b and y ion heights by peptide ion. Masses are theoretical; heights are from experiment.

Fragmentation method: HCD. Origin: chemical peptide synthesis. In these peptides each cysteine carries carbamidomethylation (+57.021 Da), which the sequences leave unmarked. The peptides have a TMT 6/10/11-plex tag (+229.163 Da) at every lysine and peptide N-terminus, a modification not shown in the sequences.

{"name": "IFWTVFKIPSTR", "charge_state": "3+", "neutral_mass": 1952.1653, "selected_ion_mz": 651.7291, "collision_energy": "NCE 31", "peakList": [[175.1190,45,"y1"],[276.1666,4,"y2"],[343.2543,51,"b1"],[363.1987,2,"y3"],[460.2514,42,"y4"],[465.8003,5,"y6++"],[490.3227,22,"b2"],[539.3345,16,"y7++"],[573.3355,15,"y5"],[588.8687,11,"y8++"],[639.3926,20,"y9++"],[676.4020,15,"b3"],[690.9258,73,"b7++"],[732.4323,33,"y10++"],[747.4679,96,"b8++"],[777.4497,20,"b4"],[805.9664,100,"y11++"],[839.5103,9,"b10++"],[876.5181,18,"b5"],[890.0341,29,"b11++"],[930.5934,9,"y6"],[1023.5865,5,"b6"],[1077.6617,13,"y7"],[1176.7302,5,"y8"],[1277.7778,5,"y9"],[1463.8572,2,"y10"]]}

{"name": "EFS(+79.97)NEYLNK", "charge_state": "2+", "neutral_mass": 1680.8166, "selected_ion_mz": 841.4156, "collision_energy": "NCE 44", "peakList": [[359.2128,100,"b1"],[376.2757,50,"y1"],[490.3187,41,"y2"],[506.2812,22,"b2"],[603.4027,21,"y3"],[766.4661,15,"y4"],[895.5087,6,"y5"]]}

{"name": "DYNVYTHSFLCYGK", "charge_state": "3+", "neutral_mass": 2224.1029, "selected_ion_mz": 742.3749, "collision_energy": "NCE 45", "peakList": [[345.1971,39,"b1"],[376.2757,16,"y1"],[433.2972,33,"y2"],[508.2605,24,"b2"],[561.7745,2,"b7++"],[596.3605,15,"y3"],[605.2905,4,"b8++"],[622.3034,100,"b3"],[721.3718,58,"b4"],[756.3912,14,"y4"],[869.4752,4,"y5"],[884.4351,24,"b5"],[985.4828,11,"b6"],[1016.5436,2,"y6"],[1103.5757,2,"y7"]]}

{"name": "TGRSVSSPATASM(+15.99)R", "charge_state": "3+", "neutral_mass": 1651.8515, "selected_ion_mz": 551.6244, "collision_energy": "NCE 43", "peakList": [[175.1190,100,"y1"],[272.6739,56,"b3++"],[316.1899,23,"b4++"],[322.1544,3,"y2"],[331.2179,11,"b1"],[365.7241,8,"b5++"],[375.1842,4,"y7++"],[388.2393,17,"b2"],[409.1864,3,"y3"],[409.2401,21,"b6++"],[452.7561,55,"b7++"],[480.2235,4,"y4"],[501.2825,22,"b8++"],[536.8011,76,"b9++"],[544.3405,2,"b3"],[581.2712,9,"y5"],[587.3249,93,"b10++"],[622.8434,51,"b11++"],[631.3725,11,"b4"],[666.3595,27,"b12++"],[749.3610,7,"y7"],[817.4730,3,"b6"],[904.5049,6,"b7"],[1072.5948,4,"b9"],[1173.6425,1,"b10"]]}

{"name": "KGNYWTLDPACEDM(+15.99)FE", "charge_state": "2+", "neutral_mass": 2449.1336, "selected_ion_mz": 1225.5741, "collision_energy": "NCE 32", "peakList": [[295.1288,5,"y2"],[442.1642,3,"y3"],[557.1912,1,"y4"],[587.4281,11,"b1"],[644.4496,2,"b2"],[718.9006,100,"b8++"],[758.4925,8,"b3"],[767.4269,4,"b9++"],[802.9455,8,"b10++"],[846.2644,3,"y6"],[882.9608,4,"b11++"],[921.5558,11,"b4"],[947.4821,4,"b12++"],[1004.9956,24,"b13++"],[1014.3543,17,"y8"],[1078.5133,4,"b14++"],[1107.6351,11,"b5"],[1129.3812,1,"y9"],[1152.0475,1,"b15++"],[1208.6829,12,"b6"],[1321.7668,9,"b7"],[1436.7938,41,"b8"],[1604.8837,2,"b10"]]}

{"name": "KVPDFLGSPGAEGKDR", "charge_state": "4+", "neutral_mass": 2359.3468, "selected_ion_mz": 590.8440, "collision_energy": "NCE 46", "peakList": [[175.1190,42,"y1"],[290.1459,3,"y2"],[294.2177,43,"b1++"],[343.7519,17,"b2++"],[352.7163,10,"y4++"],[392.2783,1,"b3++"],[417.2375,1,"y5++"],[449.7917,100,"b4++"],[452.7561,1,"y6++"],[481.2668,2,"y7++"],[523.3259,17,"b5++"],[529.7932,13,"y8++"],[573.3093,3,"y9++"],[579.8680,6,"b6++"],[587.4281,15,"b1"],[601.8200,5,"y10++"],[608.3787,8,"b7++"],[651.8947,3,"b8++"],[658.3620,3,"y11++"],[686.4965,4,"b2"],[704.4252,5,"y4"],[731.8962,2,"y12++"],[833.4678,2,"y5"],[837.9361,1,"y14++"],[887.4703,2,"y15++"],[898.5762,4,"b4"],[961.5264,3,"y7"],[1058.5792,7,"y8"],[1145.6112,2,"y9"],[1202.6327,4,"y10"],[1315.7168,1,"y11"]]}

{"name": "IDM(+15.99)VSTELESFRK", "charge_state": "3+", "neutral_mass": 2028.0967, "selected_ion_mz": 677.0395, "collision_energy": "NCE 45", "peakList": [[266.6920,2,"y2++"],[340.2263,8,"y3++"],[343.2543,42,"b1"],[376.2757,72,"y1"],[383.7423,30,"y4++"],[448.2636,2,"y5++"],[458.2812,100,"b2"],[504.8056,25,"y6++"],[532.3768,2,"y2"],[569.3269,25,"y7++"],[605.3166,17,"b3"],[619.8508,11,"y8++"],[663.3668,9,"y9++"],[679.4453,4,"y3"],[704.3850,12,"b4"],[712.9009,9,"y10++"],[766.4773,14,"y4"],[791.4171,3,"b5"],[892.4647,3,"b6"],[895.5199,12,"y5"],[1008.6039,15,"y6"],[1021.5073,4,"b7"],[1134.5914,3,"b8"],[1137.6465,10,"y7"],[1238.6942,12,"y8"],[1325.7262,23,"y9"],[1424.7947,4,"y10"],[1653.8356,5,"b12"]]}

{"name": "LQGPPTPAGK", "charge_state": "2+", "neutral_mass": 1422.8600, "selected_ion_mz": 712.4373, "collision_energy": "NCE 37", "peakList": [[343.2543,62,"b1"],[376.2757,29,"y1"],[433.2972,23,"y2"],[448.7738,21,"y7++"],[471.3128,62,"b2"],[504.3343,7,"y3"],[528.3343,46,"b3"],[601.3871,100,"y4"],[625.3871,7,"b4"],[702.4348,9,"y5"],[722.4398,3,"b5"],[799.4875,25,"y6"],[823.4875,20,"b6"],[896.5403,42,"y7"],[953.5618,39,"y8"],[991.5774,5,"b8"],[1048.5989,4,"b9"],[1081.6204,14,"y9"]]}

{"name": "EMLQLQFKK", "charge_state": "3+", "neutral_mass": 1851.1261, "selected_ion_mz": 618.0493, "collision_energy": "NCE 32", "peakList": [[359.2128,58,"b1"],[367.2704,12,"y2++"],[376.2757,64,"y1"],[440.8047,41,"y3++"],[490.2533,46,"b2"],[504.8340,44,"y4++"],[561.3760,35,"y5++"],[603.3373,46,"b3"],[625.4053,47,"y6++"],[681.9473,38,"y7++"],[731.3959,71,"b4"],[733.5336,21,"y2"],[738.9361,53,"b8++"],[747.4675,100,"y8++"],[844.4800,38,"b5"],[880.6021,36,"y3"],[972.5386,27,"b6"],[1008.6606,18,"y4"],[1121.7446,14,"y5"],[1249.8032,8,"y6"]]}

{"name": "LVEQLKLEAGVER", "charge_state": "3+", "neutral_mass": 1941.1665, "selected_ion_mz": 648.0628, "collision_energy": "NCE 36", "peakList": [[175.1190,77,"y1"],[343.2543,46,"b1"],[442.3227,23,"b2"],[460.2514,8,"y4"],[531.2885,62,"y5"],[565.8402,23,"y8++"],[571.3653,31,"b3"],[585.3865,69,"b6++"],[622.3822,23,"y9++"],[641.9286,38,"b7++"],[660.3311,15,"y6"],[686.4115,31,"y10++"],[699.4238,23,"b4"],[706.4499,92,"b8++"],[741.9684,31,"b9++"],[750.9328,38,"y11++"],[770.4792,92,"b10++"],[773.4152,23,"y7"],[800.4670,85,"y12++"],[812.5079,15,"b5"],[820.0134,54,"b11++"],[884.5347,100,"b12++"],[1130.6731,8,"y8"]]}

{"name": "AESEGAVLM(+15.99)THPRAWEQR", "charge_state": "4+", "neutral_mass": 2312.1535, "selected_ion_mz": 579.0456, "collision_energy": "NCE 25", "peakList": [[303.1775,10,"y2"],[430.2499,5,"b2"],[471.7488,14,"y7++"],[480.9103,24,"y11+++"],[513.9332,24,"y12+++"],[517.2819,10,"b3"],[537.6122,5,"y13+++"],[540.2783,10,"y8++"],[556.6193,14,"y14+++"],[590.8021,24,"y9++"],[646.3245,10,"b4"],[664.3198,57,"y10++"],[671.0016,5,"b16+++"],[703.3460,38,"b5"],[720.8619,100,"y11++"],[770.3961,38,"y12++"],[774.3831,71,"b6"],[805.9146,10,"y13++"],[834.4254,19,"y14++"],[873.4515,29,"b7"]]}

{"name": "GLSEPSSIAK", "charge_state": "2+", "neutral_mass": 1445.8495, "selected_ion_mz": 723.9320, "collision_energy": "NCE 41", "peakList": [[287.1917,73,"b1"],[376.2757,64,"y1"],[400.2757,55,"b2"],[447.3128,65,"y2"],[487.3078,68,"b3"],[560.3969,19,"y3"],[616.3503,100,"b4"],[647.4290,19,"y4"],[713.4031,10,"b5"],[734.4610,14,"y5"],[800.4351,19,"b6"],[831.5137,91,"y6"],[887.4672,38,"b7"],[960.5563,7,"y7"],[1000.5513,15,"b8"],[1047.5884,12,"y8"],[1071.5884,10,"b9"],[1160.6724,3,"y9"]]}

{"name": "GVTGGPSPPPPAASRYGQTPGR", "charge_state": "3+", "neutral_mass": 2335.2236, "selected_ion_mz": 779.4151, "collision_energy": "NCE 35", "peakList": [[175.1190,23,"y1"],[287.1917,19,"b1"],[329.1932,14,"y3"],[386.2601,37,"b2"],[430.2408,3,"y4"],[467.7463,3,"y8++"],[487.3078,20,"b3"],[511.2623,2,"y9++"],[544.3292,21,"b4"],[558.2994,2,"y5"],[601.3507,65,"b5"],[615.3209,5,"y6"],[679.3522,10,"y13++"],[727.8786,20,"y14++"],[776.4050,63,"y15++"],[778.3842,14,"y7"],[785.4355,100,"b7"],[819.9210,4,"y16++"],[868.4474,35,"y17++"],[882.4882,4,"b8"],[896.9581,15,"y18++"],[925.4688,27,"y19++"],[954.0023,10,"b18++"],[975.9927,50,"y20++"],[1025.5269,12,"y21++"],[1081.5632,22,"b21++"],[1092.5544,12,"y10"],[1260.6444,7,"y12"],[1357.6971,9,"y13"],[1454.7499,6,"y14"]]}